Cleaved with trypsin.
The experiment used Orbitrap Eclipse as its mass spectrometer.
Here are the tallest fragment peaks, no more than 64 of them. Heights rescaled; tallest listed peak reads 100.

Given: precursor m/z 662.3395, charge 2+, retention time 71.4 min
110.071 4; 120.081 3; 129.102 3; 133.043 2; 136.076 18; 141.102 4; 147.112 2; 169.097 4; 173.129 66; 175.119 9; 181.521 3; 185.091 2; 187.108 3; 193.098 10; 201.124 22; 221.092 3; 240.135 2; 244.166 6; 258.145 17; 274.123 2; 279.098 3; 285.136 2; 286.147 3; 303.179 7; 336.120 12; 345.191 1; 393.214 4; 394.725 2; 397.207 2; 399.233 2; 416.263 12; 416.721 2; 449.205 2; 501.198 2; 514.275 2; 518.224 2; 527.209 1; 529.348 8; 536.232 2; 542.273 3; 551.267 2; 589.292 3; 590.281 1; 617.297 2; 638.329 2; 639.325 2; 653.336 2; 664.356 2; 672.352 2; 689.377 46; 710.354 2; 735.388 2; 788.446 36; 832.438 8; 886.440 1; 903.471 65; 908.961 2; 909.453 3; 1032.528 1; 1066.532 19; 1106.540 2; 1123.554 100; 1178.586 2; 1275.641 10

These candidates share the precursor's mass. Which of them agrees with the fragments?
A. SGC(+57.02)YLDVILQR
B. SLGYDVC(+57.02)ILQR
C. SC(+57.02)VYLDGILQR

B, peptide SLGYDVC(+57.02)ILQR. Ion types: b and y; matched: 4 for A, 14 for B and 4 for C.

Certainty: 99%
Peak assignments: {"133.04": "imm. C(cam)", "136.08": "imm. Y", "173.13": "a2", "175.12": "y1", "193.10": "internal-GY-CO", "201.12": "b2", "221.09": "internal-GY", "240.14": "b3-H2O", "258.15": "b3", "274.12": "internal-C(+57.02)I", "279.10": "internal-YD", "286.15": "y2-NH3", "303.18": "y2", "336.12": "internal-GYD", "345.19": "y5²⁺", "394.73": "y6²⁺", "399.23": "y3-NH3", "416.26": "y3", "449.21": "internal-LGYD", "518.22": "b5-H2O", "529.35": "y4", "536.23": "b5", "617.30": "b6-H2O", "653.34": "precursor-H2O²⁺", "672.35": "y5-NH3", "689.38": "y5", "788.45": "y6", "886.44": "y7-NH3", "903.47": "y7", "1066.53": "y8", "1106.54": "y9-NH3", "1123.55": "y9"}
Apparently also in the isolation window: APSAVFHPSTSAPAIC(+57.02)FPK (3+), giving y1 147.11, b2 169.10, y2 244.17, y4 551.27, y6 735.39, y7 832.44, y11 1178.59, y12 1275.64